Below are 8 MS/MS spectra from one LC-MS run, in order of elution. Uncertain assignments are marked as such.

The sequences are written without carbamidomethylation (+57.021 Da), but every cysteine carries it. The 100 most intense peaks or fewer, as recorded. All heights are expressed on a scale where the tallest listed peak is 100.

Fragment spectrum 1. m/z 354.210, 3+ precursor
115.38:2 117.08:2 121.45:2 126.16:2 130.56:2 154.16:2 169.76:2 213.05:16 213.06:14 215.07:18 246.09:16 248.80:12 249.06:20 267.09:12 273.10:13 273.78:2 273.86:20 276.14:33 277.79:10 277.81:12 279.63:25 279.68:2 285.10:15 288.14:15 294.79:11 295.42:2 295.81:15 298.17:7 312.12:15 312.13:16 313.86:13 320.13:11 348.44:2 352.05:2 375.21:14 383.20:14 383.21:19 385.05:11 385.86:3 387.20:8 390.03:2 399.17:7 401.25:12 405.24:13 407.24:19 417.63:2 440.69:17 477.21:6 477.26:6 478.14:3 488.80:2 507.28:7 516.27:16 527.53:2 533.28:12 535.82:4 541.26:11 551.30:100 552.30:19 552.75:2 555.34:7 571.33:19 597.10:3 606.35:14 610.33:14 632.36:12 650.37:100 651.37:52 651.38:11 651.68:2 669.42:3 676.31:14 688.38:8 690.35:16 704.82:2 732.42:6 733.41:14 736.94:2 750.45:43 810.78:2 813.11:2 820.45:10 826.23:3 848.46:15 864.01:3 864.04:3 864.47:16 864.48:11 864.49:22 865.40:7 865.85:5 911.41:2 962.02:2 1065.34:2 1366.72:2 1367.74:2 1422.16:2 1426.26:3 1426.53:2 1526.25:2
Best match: VPDVVFKTR (prob. 85%)
Monoisotopic mass: 1059.6077 Da
Protein: Peroxiredoxin (prx4, W8VMP7)
Order not shown by the fragments: V1-P2, F6-K7, T8-R9
Labelled peaks: 276.14: y2+, 551.30: y4+, 650.37: y5+, 375.21: y6++, 864.49: y7+, 312.13: b3+, 387.20: y3-NH3+, 533.28: y4-H2O+, 632.36: y5-H2O+, 732.42: y6-NH3+, 320.13: b6-H2O++, 552.30: y4+ 13C, 651.37: y5+ 13C, 865.40: y7+ 13C

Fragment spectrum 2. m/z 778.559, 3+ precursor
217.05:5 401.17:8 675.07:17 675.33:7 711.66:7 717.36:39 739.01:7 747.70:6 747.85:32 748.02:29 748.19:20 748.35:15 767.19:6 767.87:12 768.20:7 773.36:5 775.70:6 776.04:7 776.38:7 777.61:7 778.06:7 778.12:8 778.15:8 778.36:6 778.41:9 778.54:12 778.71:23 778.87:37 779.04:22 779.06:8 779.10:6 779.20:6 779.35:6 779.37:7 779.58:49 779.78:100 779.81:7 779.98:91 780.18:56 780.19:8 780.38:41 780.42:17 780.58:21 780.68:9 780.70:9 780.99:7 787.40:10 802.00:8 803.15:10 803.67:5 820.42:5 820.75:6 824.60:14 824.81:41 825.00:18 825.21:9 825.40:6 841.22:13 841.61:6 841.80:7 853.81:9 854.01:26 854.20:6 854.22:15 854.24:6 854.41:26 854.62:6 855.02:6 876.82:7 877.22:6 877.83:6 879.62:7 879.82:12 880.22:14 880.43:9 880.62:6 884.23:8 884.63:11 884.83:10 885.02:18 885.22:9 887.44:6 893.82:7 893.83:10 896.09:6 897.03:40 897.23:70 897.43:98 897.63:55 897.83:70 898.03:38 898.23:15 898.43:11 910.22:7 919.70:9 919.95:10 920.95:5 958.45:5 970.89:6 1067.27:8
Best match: none found

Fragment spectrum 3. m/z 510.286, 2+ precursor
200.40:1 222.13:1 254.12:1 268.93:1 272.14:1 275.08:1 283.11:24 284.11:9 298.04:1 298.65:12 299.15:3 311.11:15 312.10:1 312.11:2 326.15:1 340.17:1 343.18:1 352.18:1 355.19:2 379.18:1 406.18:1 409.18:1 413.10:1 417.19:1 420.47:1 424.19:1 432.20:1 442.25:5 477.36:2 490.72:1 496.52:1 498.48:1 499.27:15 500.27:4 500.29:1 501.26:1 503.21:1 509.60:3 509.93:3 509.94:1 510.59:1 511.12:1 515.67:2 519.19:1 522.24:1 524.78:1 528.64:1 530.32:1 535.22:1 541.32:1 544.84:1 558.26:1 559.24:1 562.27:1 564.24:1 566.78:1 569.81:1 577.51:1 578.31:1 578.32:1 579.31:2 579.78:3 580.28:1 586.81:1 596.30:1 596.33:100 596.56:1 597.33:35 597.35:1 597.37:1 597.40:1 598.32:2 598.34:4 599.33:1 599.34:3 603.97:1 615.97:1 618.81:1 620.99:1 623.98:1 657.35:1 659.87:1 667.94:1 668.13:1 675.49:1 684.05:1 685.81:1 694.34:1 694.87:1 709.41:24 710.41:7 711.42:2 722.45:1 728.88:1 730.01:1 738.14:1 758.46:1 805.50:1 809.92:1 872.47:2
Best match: no reliable match

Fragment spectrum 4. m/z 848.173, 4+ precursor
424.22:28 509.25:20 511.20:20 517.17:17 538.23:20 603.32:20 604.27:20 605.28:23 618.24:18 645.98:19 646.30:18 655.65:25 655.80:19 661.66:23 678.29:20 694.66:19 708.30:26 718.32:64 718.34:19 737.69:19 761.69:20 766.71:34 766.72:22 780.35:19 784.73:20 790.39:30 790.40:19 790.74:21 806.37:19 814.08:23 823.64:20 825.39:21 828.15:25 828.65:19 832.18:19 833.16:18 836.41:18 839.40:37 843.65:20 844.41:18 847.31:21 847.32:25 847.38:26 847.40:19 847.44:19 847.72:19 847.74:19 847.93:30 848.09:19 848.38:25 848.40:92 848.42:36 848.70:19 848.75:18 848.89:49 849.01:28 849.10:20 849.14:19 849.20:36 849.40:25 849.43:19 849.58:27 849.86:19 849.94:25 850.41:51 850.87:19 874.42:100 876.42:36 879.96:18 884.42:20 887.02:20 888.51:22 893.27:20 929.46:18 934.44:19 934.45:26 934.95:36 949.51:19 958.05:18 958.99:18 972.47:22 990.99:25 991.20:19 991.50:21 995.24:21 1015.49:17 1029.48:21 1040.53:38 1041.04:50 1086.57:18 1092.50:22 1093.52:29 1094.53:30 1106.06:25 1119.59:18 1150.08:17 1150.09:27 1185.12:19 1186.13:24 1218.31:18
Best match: ALRLLQALAASVDMTSGPADSFNPCCPWKGR (prob. 30%)
Labelled peaks: 1185.12: y21++, 766.71: b7+, 850.41: b17++, 991.50: b20++

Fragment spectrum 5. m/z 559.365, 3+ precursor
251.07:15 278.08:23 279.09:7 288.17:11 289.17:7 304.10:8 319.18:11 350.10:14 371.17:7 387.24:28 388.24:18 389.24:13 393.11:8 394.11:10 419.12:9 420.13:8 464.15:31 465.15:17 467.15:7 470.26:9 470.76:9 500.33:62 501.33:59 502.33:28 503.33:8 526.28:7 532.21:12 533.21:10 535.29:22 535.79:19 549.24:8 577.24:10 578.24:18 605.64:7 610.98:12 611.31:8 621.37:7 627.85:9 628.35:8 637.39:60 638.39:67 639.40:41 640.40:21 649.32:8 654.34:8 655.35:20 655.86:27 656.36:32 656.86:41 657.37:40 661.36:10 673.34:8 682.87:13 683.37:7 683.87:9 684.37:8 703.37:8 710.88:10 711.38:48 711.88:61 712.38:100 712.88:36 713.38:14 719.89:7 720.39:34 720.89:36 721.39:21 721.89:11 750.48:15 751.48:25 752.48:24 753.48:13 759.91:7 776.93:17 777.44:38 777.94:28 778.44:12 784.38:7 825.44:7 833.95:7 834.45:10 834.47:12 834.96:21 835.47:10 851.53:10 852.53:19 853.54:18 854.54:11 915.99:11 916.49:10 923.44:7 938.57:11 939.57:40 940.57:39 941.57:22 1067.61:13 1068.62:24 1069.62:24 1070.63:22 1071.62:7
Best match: unassigned

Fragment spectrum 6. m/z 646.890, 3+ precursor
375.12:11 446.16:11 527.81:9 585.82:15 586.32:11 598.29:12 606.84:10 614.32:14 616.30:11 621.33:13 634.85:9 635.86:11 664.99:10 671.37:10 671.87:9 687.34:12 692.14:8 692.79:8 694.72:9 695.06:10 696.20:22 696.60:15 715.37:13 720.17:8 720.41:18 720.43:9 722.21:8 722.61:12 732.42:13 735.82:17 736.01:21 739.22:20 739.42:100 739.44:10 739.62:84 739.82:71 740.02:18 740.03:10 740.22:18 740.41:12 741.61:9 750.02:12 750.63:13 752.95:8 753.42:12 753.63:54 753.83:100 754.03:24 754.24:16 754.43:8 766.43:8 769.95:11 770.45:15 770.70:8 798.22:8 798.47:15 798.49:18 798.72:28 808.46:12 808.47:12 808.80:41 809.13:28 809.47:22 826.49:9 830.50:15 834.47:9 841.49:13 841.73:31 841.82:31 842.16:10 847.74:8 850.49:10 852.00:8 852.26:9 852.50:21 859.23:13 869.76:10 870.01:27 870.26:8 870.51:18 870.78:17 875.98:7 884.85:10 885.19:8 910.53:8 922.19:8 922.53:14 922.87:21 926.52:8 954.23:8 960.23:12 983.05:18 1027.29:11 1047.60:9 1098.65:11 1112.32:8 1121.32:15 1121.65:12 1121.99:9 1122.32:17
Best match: none found

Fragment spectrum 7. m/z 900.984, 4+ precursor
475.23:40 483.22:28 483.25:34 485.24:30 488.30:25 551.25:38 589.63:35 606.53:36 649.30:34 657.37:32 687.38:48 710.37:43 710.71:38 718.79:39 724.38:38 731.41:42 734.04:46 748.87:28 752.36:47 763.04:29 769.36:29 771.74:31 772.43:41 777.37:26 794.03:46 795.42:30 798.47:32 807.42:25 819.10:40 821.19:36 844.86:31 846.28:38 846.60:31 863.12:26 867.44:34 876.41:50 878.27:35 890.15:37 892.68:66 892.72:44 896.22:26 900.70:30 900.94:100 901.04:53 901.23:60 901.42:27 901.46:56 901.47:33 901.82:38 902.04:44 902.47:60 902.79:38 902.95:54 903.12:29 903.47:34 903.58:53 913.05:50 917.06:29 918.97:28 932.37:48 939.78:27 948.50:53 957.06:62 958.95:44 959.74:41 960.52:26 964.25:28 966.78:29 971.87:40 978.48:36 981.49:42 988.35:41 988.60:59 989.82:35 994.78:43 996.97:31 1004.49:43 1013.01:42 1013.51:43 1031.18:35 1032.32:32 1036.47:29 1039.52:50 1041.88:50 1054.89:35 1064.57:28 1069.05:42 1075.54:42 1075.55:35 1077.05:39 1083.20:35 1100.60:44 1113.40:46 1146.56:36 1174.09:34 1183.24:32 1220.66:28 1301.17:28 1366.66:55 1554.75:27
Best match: no confident match

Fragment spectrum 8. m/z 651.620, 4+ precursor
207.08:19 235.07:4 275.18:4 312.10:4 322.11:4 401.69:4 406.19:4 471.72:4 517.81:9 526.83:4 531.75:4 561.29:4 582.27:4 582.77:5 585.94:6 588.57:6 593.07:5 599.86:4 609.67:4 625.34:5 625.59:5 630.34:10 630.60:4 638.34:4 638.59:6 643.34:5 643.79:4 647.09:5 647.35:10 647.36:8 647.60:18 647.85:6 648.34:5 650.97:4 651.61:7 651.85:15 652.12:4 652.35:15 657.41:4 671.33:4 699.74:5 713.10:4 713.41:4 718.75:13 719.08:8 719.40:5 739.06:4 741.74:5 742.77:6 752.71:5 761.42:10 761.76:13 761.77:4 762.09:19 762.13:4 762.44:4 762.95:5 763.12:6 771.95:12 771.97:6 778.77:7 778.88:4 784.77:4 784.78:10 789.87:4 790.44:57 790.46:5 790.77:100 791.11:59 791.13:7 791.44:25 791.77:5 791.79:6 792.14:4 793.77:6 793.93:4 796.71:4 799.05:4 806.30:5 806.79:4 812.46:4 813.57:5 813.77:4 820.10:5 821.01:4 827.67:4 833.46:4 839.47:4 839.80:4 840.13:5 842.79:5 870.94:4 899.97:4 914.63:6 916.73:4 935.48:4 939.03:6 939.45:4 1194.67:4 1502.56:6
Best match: SFSEGLRWVTEIFHTLKALLKK (prob. 98%)
Monoisotopic mass: 2602.4635 Da
Protein: phosphopyruvate hydratase (eno29, Q9LEK6)
Order not shown by the fragments: S1-F2, G5-V9, T10-H14, L16-L20
Labelled peaks: 275.18: y2+, 813.57: y7+, 914.63: y8+, 771.95: y13++, 718.75: y18+++, 761.76: y19+++, 790.77: y20+++, 235.07: b2+, 322.11: b3+, 207.08: a2+

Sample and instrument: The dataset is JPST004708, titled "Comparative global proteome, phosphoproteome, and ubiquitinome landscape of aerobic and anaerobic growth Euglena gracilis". organism=Euglena gracilis. The sample: strain: NIES-48; material: cells; treatment: aerobic; medium: nitrogen-free modified Cramer-Myers medium pH 3.5; extract: K-epsilon-GG ubiquitin remnant peptide enrichment; method: timsTOF HT, 60 min gradient, DDA. Digestion was done with trypsin. Low-resolution MS/MS; allow 0.5 m/z on fragment masses.